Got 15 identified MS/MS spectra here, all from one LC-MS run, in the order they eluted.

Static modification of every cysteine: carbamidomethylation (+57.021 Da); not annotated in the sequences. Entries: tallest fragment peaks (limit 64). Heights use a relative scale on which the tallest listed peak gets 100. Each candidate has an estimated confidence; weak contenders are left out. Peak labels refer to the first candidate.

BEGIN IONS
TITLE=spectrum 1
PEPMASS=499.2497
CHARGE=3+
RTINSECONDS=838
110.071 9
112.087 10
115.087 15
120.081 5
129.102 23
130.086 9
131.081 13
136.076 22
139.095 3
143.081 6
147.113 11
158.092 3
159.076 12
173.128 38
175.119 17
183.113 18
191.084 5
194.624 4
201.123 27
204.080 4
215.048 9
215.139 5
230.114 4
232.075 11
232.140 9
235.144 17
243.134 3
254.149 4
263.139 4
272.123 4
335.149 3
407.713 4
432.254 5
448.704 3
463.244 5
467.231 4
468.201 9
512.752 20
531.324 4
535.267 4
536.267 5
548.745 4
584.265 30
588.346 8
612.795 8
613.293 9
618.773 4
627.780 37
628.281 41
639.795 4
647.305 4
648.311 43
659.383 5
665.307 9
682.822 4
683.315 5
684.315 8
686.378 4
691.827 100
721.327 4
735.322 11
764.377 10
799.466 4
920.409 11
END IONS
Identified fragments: y1 +K at 147.11 | y3 +CR at 463.24 | y5 +EE at 721.33 | y7++ +FR at 512.75 | y9++ +AE at 612.80 | y10++ +A at 648.31 | y11++ +S at 691.83 | b2 +IS at 201.12 | y1-H2O at 129.10 | y1-NH3 at 130.09 | y10-NH3++ at 639.80 | y11-H2O++ at 682.82 | y11-NH3++ at 683.32 | b2-H2O at 183.11 | b3-H2O at 254.15 | a2 at 173.13 | int AA-CO at 115.09 | int SA-CO at 131.08 | int AA at 143.08 | int SA at 159.08 | int SAA at 230.11 | int AAE at 272.12 | imm. R-NH3 at 112.09 | imm. F at 120.08 | y9++ M+1 at 613.29
Top hit: ISAAEFREECRK
P(correct): 99%
Other contenders: -
Mass error: +1.6 ppm

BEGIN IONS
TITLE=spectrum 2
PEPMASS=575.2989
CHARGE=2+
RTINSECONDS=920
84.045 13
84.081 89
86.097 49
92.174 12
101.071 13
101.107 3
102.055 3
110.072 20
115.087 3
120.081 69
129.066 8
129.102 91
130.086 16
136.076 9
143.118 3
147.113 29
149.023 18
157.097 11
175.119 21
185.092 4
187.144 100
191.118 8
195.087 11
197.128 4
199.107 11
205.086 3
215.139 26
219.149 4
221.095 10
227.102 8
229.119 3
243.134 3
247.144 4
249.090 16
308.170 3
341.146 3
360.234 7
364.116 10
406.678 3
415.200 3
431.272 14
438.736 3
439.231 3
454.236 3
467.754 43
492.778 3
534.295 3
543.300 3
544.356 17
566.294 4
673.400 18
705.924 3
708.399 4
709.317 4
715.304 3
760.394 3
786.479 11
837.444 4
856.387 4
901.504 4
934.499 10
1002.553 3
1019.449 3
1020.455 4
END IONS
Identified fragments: y1 +R at 175.12 | y3 +GK at 360.23 | y4 +A at 431.27 | y5 +L at 544.36 | y6 +E at 673.40 | y7 +L at 786.48 | y8 +D at 901.50 | y9 +T at 1002.55 | b2 +M[+15.9949]T at 249.09 | b3 +D at 364.12 | y9-H2O++ at 492.78 | b2-CH4SO at 185.09 | a2 at 221.10 | prec-CH4SO++ at 543.30 | prec-H2O++ at 566.29 | imm. E-H2O at 84.05 | imm. K-NH3 at 84.08 | imm. L/I at 86.10 | imm. K at 101.11 | imm. E at 102.06
Top hit: M[+15.9949]TDLELAGKR
P(correct): 99%
Other contenders: -
Mass error: -2.4 ppm

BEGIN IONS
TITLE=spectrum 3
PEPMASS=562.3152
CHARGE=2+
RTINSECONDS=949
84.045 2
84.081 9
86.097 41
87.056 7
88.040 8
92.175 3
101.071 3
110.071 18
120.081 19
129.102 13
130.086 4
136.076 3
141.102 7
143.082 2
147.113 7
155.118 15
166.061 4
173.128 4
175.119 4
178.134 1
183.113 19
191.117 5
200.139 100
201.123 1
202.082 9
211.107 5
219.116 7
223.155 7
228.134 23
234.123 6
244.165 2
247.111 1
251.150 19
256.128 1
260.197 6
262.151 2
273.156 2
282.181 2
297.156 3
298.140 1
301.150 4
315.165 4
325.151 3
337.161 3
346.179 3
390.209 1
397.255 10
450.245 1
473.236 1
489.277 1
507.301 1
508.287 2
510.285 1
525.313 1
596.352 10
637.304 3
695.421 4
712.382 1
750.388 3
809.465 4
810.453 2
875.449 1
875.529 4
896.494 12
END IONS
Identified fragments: y1 +K at 147.11 | y2 +L at 260.20 | y3 +H at 397.26 | y4 +Q at 525.31 | y5 +A at 596.35 | y6 +V at 695.42 | y7 +N at 809.47 | y8 +S at 896.49 | b2 +NI at 228.13 | b3 +S at 315.17 | y1-H2O at 129.10 | y1-NH3 at 130.09 | y4-H2O at 507.30 | y4-NH3 at 508.29 | b2-NH3 at 211.11 | b3-H2O at 297.16 | b3-NH3 at 298.14 | a1 at 87.06 | a2 at 200.14 | int IS-CO at 173.13 | int IS-H2O at 183.11 | int IS at 201.12 | int SN at 202.08 | int HL-CO at 223.16 | int HL at 251.15 | int SNV at 301.15 | int AQH at 337.16 | int AQHL at 450.25 | imm. Q-NH3 at 84.05 | imm. K-NH3 at 84.08 | imm. L/I at 86.10 | imm. Q at 101.07 | imm. H at 110.07
Top hit: NISNVAQHLK
P(correct): 99%
Other contenders: -
Mass error: +1.1 ppm

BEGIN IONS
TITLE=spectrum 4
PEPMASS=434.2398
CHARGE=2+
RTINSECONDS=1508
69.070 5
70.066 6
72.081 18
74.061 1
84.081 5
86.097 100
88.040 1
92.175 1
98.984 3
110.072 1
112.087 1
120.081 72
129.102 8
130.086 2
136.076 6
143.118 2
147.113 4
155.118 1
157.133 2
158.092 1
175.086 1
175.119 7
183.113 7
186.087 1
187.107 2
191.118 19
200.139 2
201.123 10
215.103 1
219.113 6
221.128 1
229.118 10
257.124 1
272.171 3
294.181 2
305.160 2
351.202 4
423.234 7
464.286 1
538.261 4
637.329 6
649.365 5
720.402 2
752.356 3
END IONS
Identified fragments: y1 +K at 147.11 | y2 +F at 294.18 | y3 +G at 351.20 | y4 +I at 464.29 | y7 +GGA at 649.37 | y8 +A at 720.40 | b2 +FA at 219.11 | y1-H2O at 129.10 | y1-NH3 at 130.09 | a2 at 191.12 | int AGG at 186.09 | int AGGA at 257.12 | imm. K-NH3 at 84.08 | imm. L/I at 86.10 | imm. F at 120.08
Top hit: FAGGAIGFK
P(correct): 99%
Other contenders: -
Mass error: +0.0 ppm
Probable second peptide in the scan: IDVDTFR [z=2] - y1 at 175.12 | b2 at 229.12 | y3 at 423.23 | y4 at 538.26 | y5 at 637.33 | y6 at 752.36

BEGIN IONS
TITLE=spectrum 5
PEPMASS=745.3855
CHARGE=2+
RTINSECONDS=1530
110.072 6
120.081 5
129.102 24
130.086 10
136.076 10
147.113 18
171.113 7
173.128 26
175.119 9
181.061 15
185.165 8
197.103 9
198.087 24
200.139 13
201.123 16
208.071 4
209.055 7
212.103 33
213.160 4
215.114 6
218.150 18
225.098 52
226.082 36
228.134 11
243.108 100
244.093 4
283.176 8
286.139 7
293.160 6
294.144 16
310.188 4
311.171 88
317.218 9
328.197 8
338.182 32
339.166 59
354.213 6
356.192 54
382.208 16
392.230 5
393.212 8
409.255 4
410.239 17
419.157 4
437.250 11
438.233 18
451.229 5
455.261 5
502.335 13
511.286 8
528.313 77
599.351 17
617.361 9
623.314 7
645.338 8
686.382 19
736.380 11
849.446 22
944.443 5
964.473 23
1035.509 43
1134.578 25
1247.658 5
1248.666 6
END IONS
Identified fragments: y1 +K at 147.11 | y2 +A at 218.15 | y3 +V at 317.22 | y5 +PN at 528.31 | y6 +A at 599.35 | y7 +S at 686.38 | y8 +Y at 849.45 | y9 +D at 964.47 | y10 +A at 1035.51 | y11 +V at 1134.58 | y12 +I at 1247.66 | b2 +QN at 243.11 | b3 +I at 356.19 | b4 +V at 455.26 | y1-H2O at 129.10 | y1-NH3 at 130.09 | y2-H2O at 200.14 | y2-NH3 at 201.12 | y5-NH3 at 511.29 | b2-H2O at 225.10 | b2-NH3 at 226.08 | b3-H2O at 338.18 | b3-NH3 at 339.17 | b4-H2O at 437.25 | b4-NH3 at 438.23 | b6-H2O at 623.31 | b9-H2O at 944.44 | a2 at 215.11 | a3 at 328.20 | prec-H2O++ at 736.38 | int VA at 171.11 | int IV-CO at 185.17 | int PN at 212.10 | int IV at 213.16 | int NI at 228.13 | int VAD at 286.14 | int PNV at 311.17 | int APNV at 382.21 | imm. Y at 136.08 | y12 M+1 at 1248.67
Top hit: QNIVADYSAPNVAK
P(correct): 99%
Other contenders: -
Mass error: -0.5 ppm

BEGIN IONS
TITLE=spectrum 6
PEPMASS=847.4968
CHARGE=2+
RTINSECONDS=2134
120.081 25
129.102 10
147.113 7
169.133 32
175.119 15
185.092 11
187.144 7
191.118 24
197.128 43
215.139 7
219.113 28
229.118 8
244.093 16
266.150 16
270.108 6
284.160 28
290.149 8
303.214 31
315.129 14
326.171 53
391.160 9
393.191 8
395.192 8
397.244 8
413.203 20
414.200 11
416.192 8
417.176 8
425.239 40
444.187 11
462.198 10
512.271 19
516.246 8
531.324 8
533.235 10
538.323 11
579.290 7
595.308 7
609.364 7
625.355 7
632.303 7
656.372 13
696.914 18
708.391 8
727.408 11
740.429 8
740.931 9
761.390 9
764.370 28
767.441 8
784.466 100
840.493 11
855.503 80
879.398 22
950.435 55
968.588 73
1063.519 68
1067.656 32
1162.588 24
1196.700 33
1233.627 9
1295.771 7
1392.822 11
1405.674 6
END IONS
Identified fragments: y1 +K at 147.11 | y2 +R at 303.21 | y4 +ID at 531.32 | y7 +PGV at 784.47 | y8 +A at 855.50 | y9 +I at 968.59 | y10 +V at 1067.66 | y11 +E at 1196.70 | y12 +V at 1295.77 | y13 +P at 1392.82 | y13++ at 696.91 | y14++ +S at 740.43 | b2 +LT at 215.14 | y1-H2O at 129.10 | y7-NH3 at 767.44 | b2-H2O at 197.13 | b3-H2O at 284.16 | b7-H2O at 708.39 | a2 at 187.14 | int SP at 185.09 | int VE at 229.12 | int PVE at 326.17 | int SPVE at 413.20 | int PVEV at 425.24 | int PVEVI at 538.32 | int PVEVIA at 609.36 | y14++ M+1 at 740.93
Top hit: LTSPVEVIAPGVIDRK
P(correct): 99%
Other contenders: -
Mass error: +1.0 ppm
Probable second peptide in the scan: AFAGDAVIADNASVMSR [z=2] - y1 at 175.12 | b2 at 219.11 | b3 at 290.15 | y3 at 393.19 | b5 at 462.20 | b6 at 533.24 | y5 at 579.29 | b7 at 632.30 | y7 at 764.37 | y8 at 879.40 | y9 at 950.44 | y10 at 1063.52 | y11 at 1162.59 | y12 at 1233.63 | y14 at 1405.67

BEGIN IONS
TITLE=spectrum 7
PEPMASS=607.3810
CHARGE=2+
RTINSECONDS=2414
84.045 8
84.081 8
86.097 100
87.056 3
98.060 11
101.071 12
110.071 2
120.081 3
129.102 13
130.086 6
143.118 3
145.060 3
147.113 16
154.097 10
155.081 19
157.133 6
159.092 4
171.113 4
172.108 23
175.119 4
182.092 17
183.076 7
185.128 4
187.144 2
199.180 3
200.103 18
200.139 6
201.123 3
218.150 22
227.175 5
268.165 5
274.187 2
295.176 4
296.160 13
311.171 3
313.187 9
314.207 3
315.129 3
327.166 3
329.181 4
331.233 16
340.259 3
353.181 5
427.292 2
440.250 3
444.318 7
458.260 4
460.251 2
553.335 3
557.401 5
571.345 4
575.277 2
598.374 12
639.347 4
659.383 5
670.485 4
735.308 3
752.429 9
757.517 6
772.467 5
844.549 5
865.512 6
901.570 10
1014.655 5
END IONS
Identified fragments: y1 +K at 147.11 | y2 +A at 218.15 | y3 +I at 331.23 | y4 +I at 444.32 | y5 +L at 557.40 | y6 +L at 670.49 | y7 +S at 757.52 | y8 +S at 844.55 | y9 +G at 901.57 | y10 +L at 1014.66 | b2 +QA at 200.10 | b3 +L at 313.19 | y1-H2O at 129.10 | y1-NH3 at 130.09 | y2-H2O at 200.14 | y2-NH3 at 201.12 | y3-NH3 at 314.21 | y4-NH3 at 427.29 | b2-H2O at 182.09 | b2-NH3 at 183.08 | b3-H2O at 295.18 | b3-NH3 at 296.16 | b4-NH3 at 353.18 | b7-H2O at 639.35 | b8-H2O at 752.43 | b9-H2O at 865.51 | a1 at 101.07 | a2 at 172.11 | prec-H2O++ at 598.37 | int LG-CO at 143.12 | int GS at 145.06 | int AL-CO at 157.13 | int LG at 171.11 | int AL at 185.13 | int LL-CO at 199.18 | int LL at 227.18 | int ALGS at 329.18 | int LLI at 340.26 | imm. Q-NH3 at 84.05 | imm. K-NH3 at 84.08 | imm. L/I at 86.10
Top hit: QALGSSLLIIAK
P(correct): 99%
Other contenders: -
Mass error: +2.7 ppm

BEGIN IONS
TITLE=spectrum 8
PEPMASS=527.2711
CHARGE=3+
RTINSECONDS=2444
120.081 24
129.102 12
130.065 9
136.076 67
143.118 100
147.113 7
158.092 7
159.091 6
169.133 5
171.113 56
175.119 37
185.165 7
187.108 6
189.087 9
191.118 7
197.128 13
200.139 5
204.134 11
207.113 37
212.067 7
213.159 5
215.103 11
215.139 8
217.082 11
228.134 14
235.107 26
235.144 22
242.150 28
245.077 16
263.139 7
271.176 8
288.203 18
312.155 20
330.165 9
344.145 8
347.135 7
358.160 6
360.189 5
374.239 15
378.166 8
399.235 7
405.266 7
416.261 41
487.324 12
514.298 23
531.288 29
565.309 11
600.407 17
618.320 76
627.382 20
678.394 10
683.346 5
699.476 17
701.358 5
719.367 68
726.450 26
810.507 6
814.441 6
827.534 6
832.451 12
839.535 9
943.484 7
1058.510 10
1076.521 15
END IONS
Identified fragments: y1 +R at 175.12 | y2 +I at 288.20 | y3 +Q at 416.26 | y4 +D at 531.29 | y5 +S at 618.32 | y6 +T at 719.37 | y6++ at 360.19 | y7 +L at 832.45 | y9 +DE at 1076.52 | b2 +GL at 171.11 | b3 +A at 242.15 | y1-NH3 at 158.09 | y2-NH3 at 271.18 | y3-NH3 at 399.24 | y6-H2O at 701.36 | y7-H2O at 814.44 | y8-H2O at 943.48 | y9-H2O at 1058.51 | a2 at 143.12 | int VD-CO at 187.11 | int TS at 189.09 | int LT-H2O at 197.13 | int AY-CO at 207.11 | int VD at 215.10 | int LT at 215.14 | int DE-CO at 217.08 | int AY at 235.11 | int YV-CO at 235.14 | int DE at 245.08 | int YV at 263.14 | int VDE at 344.15 | int DEL at 358.16 | int YVD at 378.17 | imm. Y at 136.08
Top hit: GLAYVDELTSDQIR
P(correct): 99%
Other contenders: -
Mass error: +1.6 ppm

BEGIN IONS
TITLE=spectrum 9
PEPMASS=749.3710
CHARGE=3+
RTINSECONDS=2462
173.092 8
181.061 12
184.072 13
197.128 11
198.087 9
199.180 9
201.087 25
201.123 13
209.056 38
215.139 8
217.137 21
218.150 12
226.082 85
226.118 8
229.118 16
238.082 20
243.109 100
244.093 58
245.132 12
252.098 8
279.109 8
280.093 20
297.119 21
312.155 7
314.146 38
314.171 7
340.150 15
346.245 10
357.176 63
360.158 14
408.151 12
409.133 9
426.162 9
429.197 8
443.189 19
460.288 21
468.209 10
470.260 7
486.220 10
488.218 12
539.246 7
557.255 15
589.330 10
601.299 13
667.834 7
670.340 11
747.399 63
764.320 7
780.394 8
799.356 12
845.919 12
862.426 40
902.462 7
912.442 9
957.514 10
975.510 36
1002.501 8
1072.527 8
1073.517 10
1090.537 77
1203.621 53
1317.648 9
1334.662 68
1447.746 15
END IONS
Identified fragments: y2 +AK at 218.15 | y3 +K at 346.25 | y4 +N at 460.29 | y5 +E at 589.33 | y7 +GT at 747.40 | y8 +D at 862.43 | y9 +L at 975.51 | y10 +D at 1090.54 | y11 +I at 1203.62 | y12 +M at 1334.66 | y12++ at 667.83 | y13 +I at 1447.75 | y15++ +DQ at 845.92 | y16++ +I at 902.46 | y18++ +AE at 1002.50 | b2 +NQ at 243.11 | b3 +A at 314.15 | b4 +E at 443.19 | b7 +IDQ at 799.36 | b8 +I at 912.44 | y2-NH3 at 201.12 | y10-H2O at 1072.53 | y10-NH3 at 1073.52 | b2-NH3 at 226.08 | b3-NH3 at 297.12 | b4-NH3 at 426.16 | b5-NH3 at 539.25 | int AE-CO at 173.09 | int AE at 201.09 | int IM-CO at 217.14 | int ID at 229.12 | int DQ at 244.09 | int IM at 245.13 | int AEI at 314.17 | int IDQ at 357.18 | int MID at 360.16 | int AEID at 429.20 | int IDQI at 470.26 | int EIDQ at 486.22 | int DQIM at 488.22
Top hit: NQAEIDQIMIDLDGTENKAK
P(correct): 99%
Other contenders: -
Mass error: +0.7 ppm

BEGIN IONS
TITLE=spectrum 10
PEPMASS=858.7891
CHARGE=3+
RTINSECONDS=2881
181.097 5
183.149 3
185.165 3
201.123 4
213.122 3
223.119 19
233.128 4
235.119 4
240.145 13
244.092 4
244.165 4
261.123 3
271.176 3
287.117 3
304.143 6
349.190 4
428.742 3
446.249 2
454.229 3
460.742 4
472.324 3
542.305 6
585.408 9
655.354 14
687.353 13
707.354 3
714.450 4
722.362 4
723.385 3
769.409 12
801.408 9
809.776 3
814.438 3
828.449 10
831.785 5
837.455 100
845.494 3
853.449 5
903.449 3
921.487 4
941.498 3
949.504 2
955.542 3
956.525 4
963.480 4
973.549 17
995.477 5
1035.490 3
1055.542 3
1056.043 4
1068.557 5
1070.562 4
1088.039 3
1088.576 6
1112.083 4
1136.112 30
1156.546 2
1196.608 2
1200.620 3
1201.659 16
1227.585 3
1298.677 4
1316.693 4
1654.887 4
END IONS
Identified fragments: y4 at 472.32 | y5 +L at 585.41 | y6 +E at 714.45 | y7 +M at 845.49 | y8 +Q at 973.55 | y9 +D at 1088.58 | y10 +L at 1201.66 | y11 +D at 1316.69 | y14 +PLQ at 1654.89 | y16++ +SR at 949.50 | y19++ +PYL at 1136.11 | y20+++ +R at 809.78 | b2 +M[+15.9949]R at 304.14 | b7++ at 460.74 | b11++ at 687.35 | b13++ +LD at 801.41 | b16++ +QME at 995.48 | b20++ at 1200.62 | y2-NH3 at 271.18 | y8-H2O at 955.54 | y8-NH3 at 956.53 | y9-H2O at 1070.56 | y11-H2O at 1298.68 | b2-CH4SO at 240.15 | b2-NH3 at 287.12 | b7-NH3 at 903.45 | prec-CH4SO+++ at 837.46 | int PLQD at 454.23
Top hit: M[+15.9949]RPYLSRPLQDLDQMELALLR
P(correct): 99%
Other contenders: -
Mass error: -0.1 ppm

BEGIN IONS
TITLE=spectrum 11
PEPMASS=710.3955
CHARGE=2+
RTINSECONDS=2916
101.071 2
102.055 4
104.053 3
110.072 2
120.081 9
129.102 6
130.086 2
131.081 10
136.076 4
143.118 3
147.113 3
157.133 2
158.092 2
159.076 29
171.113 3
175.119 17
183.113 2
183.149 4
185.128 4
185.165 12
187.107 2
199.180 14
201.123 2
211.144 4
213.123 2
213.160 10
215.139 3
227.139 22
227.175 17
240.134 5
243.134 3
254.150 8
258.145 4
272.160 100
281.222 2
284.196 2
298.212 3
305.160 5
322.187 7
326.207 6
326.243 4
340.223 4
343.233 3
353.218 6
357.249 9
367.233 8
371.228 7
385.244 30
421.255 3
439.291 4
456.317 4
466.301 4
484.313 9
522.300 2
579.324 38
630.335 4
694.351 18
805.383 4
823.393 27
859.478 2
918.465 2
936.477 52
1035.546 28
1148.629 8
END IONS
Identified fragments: y1 +R at 175.12 | y2 +F at 322.19 | y3 +V at 421.26 | y4 +T at 522.30 | y5 +G at 579.32 | y6 +D at 694.35 | y7 +E at 823.39 | y8 +L at 936.48 | y9 +V at 1035.55 | y10 +L at 1148.63 | b2 +SA at 159.08 | b3 +L at 272.16 | b4 +L at 385.24 | b5 +V at 484.31 | y1-NH3 at 158.09 | y2-NH3 at 305.16 | y7-H2O at 805.38 | y8-H2O at 918.47 | b3-H2O at 254.15 | b4-H2O at 367.23 | b5-H2O at 466.30 | a2 at 131.08 | a4 at 357.25 | a5 at 456.32 | int AL-CO at 157.13 | int TV-H2O at 183.11 | int AL at 185.13 | int LV-CO at 185.17 | int LL-CO at 199.18 | int TV at 201.12 | int LV at 213.16 | int LE-CO at 215.14 | int LL at 227.18 | int GTV-H2O at 240.13 | int LE at 243.13 | int GTV at 258.15 | int ALL at 298.21 | int LLV at 326.24 | imm. E at 102.06 | imm. F at 120.08
Top hit: SALLVLEDGTVFR
P(correct): 99%
Other contenders: -
Mass error: -0.3 ppm

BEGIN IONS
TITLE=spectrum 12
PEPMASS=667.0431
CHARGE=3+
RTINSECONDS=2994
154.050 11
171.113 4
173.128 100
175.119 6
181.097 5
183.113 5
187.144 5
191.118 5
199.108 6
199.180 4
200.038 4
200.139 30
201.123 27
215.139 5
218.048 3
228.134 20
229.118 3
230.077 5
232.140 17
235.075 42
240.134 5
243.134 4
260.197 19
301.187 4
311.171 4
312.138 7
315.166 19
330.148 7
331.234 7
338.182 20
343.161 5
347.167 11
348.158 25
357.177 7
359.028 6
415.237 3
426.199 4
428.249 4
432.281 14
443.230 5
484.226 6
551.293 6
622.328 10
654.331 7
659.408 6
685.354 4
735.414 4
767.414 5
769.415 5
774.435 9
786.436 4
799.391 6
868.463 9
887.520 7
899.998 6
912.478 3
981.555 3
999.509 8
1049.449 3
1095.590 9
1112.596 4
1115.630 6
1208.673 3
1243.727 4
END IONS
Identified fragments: y2 +KL at 260.20 | y3 +A at 331.23 | y4 +T at 432.28 | y6 +NI at 659.41 | y7 +D at 774.44 | y8 +L at 887.52 | y10 +DI at 1115.63 | y11 +K at 1243.73 | y14++ +EAQ at 786.44 | y16++ +NL at 900.00 | b2 +SI at 201.12 | b3 +N at 315.17 | b4 +L at 428.25 | b9 at 999.51 | b10 +I at 1112.60 | b2-H2O at 183.11 | a2 at 173.13 | int IT-CO at 187.14 | int AK at 200.14 | int IT at 215.14 | int IN at 228.13 | int DI at 229.12 | int DN at 230.08 | int LE at 243.13 | int TAK at 301.19 | int LDN at 343.16 | int NLE at 357.18
Top hit: SINLEAQKDILDNITAKL
P(correct): 99%
Other contenders: -
Mass error: +3.9 ppm
Probable second peptide in the scan: AFYDHWATGLTLAVNYR [z=3] - y1 at 175.12 | y2 at 338.18 | y4 at 551.29 | y5 at 622.33 | y6 at 735.41 | b9 at 1049.45

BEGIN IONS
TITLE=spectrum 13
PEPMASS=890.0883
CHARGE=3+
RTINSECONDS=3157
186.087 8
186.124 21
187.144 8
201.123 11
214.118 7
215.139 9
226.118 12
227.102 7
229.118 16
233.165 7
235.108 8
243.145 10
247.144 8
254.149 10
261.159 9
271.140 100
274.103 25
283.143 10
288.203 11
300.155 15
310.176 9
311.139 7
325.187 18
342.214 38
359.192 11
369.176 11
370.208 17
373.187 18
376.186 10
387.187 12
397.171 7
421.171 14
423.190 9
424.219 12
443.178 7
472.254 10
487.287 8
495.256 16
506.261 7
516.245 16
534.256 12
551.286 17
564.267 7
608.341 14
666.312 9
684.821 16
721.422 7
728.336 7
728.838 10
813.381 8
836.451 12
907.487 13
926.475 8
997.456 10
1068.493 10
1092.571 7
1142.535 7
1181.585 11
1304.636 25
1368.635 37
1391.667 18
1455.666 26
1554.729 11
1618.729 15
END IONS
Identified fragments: y3 +M[+15.9949]EK at 423.19 | y4 +K at 551.29 | y5 +D at 666.31 | y6 +F at 813.38 | y9 +TDL at 1142.54 | y11 +PE at 1368.64 | y11++ at 684.82 | y12 +S at 1455.67 | y12++ at 728.34 | y13 +Y at 1618.73 | y16++ +DLF at 997.46 | b3 +VGN at 271.14 | b4 +V at 370.21 | y3-CH4SO at 359.19 | y4-CH4SO at 487.29 | y4-NH3 at 534.26 | y11-CH4SO at 1304.64 | y12-CH4SO at 1391.67 | y13-CH4SO at 1554.73 | a3 at 243.15 | a4 at 342.21 | int SAD at 274.10 | int ADL at 300.16 | int DLF at 376.19 | int SADL at 387.19 | int FSAD at 421.17 | int LFY at 424.22 | int PETD at 443.18 | y12++ M+1 at 728.84
Top hit: VGNVFSADLFYSPETDLFDKM[+15.9949]EK
P(correct): 99%
Other contenders: -
Mass error: +0.6 ppm

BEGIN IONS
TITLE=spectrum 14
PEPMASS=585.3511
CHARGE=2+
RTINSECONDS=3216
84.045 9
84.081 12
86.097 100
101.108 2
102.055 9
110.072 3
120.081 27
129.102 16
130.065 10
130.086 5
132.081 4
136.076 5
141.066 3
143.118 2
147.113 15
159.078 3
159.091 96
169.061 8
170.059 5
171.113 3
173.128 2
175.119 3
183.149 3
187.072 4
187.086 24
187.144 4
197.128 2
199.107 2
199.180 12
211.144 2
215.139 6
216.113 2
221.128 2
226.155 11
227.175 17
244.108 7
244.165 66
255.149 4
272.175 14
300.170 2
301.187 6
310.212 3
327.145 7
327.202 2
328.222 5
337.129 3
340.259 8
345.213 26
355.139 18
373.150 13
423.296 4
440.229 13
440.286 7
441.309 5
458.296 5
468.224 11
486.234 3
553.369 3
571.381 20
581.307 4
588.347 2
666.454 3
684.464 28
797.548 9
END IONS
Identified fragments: y1 +K at 147.11 | y2 +P at 244.17 | y3 +T at 345.21 | y4 +L at 458.30 | y5 +L at 571.38 | y6 +L at 684.46 | y7 +I at 797.55 | b2 +EG at 187.07 | b3 +W at 373.15 | b4 +I at 486.23 | y1-H2O at 129.10 | y1-NH3 at 130.09 | y2-H2O at 226.16 | y3-H2O at 327.20 | y4-H2O at 440.29 | y5-H2O at 553.37 | y6-H2O at 666.45 | b2-H2O at 169.06 | b3-H2O at 355.14 | b4-H2O at 468.22 | b5-H2O at 581.31 | a1 at 102.06 | a2 at 159.08 | int TP-CO at 171.11 | int LT-CO at 187.14 | int LT-H2O at 197.13 | int TP at 199.11 | int IL-CO at 199.18 | int LT at 215.14 | int GW-CO at 216.11 | int IL at 227.18 | int GW at 244.11 | int WI-CO at 272.18 | int WI at 300.17 | int LLT-H2O at 310.21 | int LLT at 328.22 | int ILL at 340.26 | int LLLT at 441.31 | imm. E-H2O at 84.05 | imm. K-NH3 at 84.08 | imm. L/I at 86.10 | imm. K at 101.11 | imm. W at 159.09
Top hit: EGWILLLTPK
P(correct): 99%
Other contenders: -
Mass error: +1.8 ppm

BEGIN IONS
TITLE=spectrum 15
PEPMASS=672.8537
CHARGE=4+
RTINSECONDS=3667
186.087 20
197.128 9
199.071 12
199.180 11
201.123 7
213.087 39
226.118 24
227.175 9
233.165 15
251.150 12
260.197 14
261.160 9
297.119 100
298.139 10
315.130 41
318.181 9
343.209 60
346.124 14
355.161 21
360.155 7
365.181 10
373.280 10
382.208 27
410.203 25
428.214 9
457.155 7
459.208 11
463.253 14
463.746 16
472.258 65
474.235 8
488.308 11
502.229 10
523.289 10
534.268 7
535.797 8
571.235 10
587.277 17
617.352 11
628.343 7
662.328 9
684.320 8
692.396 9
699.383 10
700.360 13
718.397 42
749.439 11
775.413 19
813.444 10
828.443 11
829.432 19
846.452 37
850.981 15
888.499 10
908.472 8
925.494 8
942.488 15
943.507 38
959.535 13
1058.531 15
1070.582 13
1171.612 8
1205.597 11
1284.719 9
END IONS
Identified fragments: y2 +IK at 260.20 | y3 +L at 373.28 | y4 +D at 488.31 | y5 +E at 617.35 | y6 +T at 718.40 | y7 +Q at 846.45 | y8 +P at 943.51 | y8++ at 472.26 | y10 +DF at 1205.60 | b3 +EGQ at 315.13 | b4 +I at 428.21 | y7-H2O at 828.44 | y7-NH3 at 829.43 | y8-H2O at 925.49 | y8-H2O++ at 463.25 | y8-NH3++ at 463.75 | b3-H2O at 297.12 | b4-H2O at 410.20 | b5-H2O at 523.29 | int GQ at 186.09 | int IL-CO at 199.18 | int PD at 213.09 | int PQ at 226.12 | int IL at 227.18 | int LF-CO at 233.17 | int LH at 251.15 | int LF at 261.16 | int TED at 346.12 | int PDF at 360.16 | int TEDL at 459.21 | int FPQT at 474.24 | int PQTED at 571.24 | int PQTEDL at 684.32
Top hit: EGQILFTYLHLAPDFPQTEDLIK
P(correct): 90%
Other contenders: -
Mass error: +0.4 ppm

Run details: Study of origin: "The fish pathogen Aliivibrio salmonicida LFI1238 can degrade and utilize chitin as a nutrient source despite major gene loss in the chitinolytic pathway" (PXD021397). Derived from Aliivibrio salmonicida LFI1238. Conditions of this sample: strain: LFI1238; medium: minimal medium with 1% beta-chitin as sole carbon source; time: mid-exponential phase. The proteins had been digested by trypsin. The peptide ions were fragmented by HCD; the mass spectrometer was Q Exactive.